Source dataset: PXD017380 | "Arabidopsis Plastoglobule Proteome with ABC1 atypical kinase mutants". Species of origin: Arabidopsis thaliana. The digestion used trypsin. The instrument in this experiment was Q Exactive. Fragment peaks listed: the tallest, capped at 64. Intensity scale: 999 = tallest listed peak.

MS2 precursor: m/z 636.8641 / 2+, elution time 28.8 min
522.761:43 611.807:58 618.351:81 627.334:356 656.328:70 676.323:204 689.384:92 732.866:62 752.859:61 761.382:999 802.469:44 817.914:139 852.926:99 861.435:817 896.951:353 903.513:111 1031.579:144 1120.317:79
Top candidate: LQQTLAGSVEVK
Chance of being right: 0.90
Lower-ranked matches: none in contention
Mods: none | Formula: C55H97N15O19 | Matched intensity: 12% | Backbone bonds with an ion: 5 of 11 | Observed mass: 1271.714 Da | Order not shown by the fragments: L1-Q2, G7-K12
Annotated peaks: 618.351: y6+ | 689.384: y7+ | 802.469: y8+ | 903.513: y9+ | 1031.579: y10+